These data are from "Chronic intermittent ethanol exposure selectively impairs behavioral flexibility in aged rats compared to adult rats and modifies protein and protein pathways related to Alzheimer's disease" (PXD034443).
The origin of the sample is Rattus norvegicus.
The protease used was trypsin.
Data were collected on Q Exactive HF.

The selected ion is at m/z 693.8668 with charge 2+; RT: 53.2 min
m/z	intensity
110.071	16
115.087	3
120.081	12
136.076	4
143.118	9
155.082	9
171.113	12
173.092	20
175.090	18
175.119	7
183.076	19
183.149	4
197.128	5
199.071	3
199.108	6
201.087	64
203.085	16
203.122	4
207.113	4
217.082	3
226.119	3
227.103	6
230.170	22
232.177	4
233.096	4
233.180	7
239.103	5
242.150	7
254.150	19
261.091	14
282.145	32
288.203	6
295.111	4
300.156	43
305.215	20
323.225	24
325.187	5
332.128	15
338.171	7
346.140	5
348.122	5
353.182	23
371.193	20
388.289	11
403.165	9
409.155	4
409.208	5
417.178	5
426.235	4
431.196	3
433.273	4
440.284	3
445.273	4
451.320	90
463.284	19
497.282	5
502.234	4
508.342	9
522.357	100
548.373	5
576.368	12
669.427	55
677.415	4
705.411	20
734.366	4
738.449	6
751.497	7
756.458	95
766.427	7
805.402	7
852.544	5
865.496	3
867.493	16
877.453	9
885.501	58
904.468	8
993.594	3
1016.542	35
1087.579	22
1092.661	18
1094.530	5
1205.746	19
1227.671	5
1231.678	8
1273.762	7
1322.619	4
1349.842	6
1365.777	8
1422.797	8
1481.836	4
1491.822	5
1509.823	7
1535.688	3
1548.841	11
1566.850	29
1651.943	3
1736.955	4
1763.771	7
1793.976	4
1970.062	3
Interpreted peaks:
451.320 → y1 +K(+304.21)
522.357 → y2 +A
669.427 → y3 +F
756.458 → y4 +S
885.501 → y5 +E
1016.542 → y6 +M
1087.579 → y7 +A
201.087 → b2 +EA
300.156 → b3 +V
371.193 → b4 +A
502.234 → b5 +M
738.449 → y4-18
867.493 → y5-18
183.076 → b2-18
282.145 → b3-18
353.182 → b4-18
173.092 → a2
143.118 → int. AV-28
171.113 → int. AV
175.090 → int. AM-28
199.071 → int. ES-18
203.085 → int. AM
217.082 → int. ES
233.096 → int. ME-28
242.150 → int. AVA
261.091 → int. ME
332.128 → int. AME
348.122 → int. MES
431.196 → int. VAME
120.081 → immonium F
305.215 → tag ion
Call: EAVAMESFAK(+304.21)
Estimated probability: 99%
Competing matches: nothing close
Formula: C55[13C]7H100N12[15N]2O19S
Theoretical neutral mass: 1385.7185 Da
Mass error: +0.4 ppm
Intensity explained: 62%
Bonds covered: 8 of 9
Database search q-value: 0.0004
Protein's organism: Rattus norvegicus
Observed mass: 1385.719 Da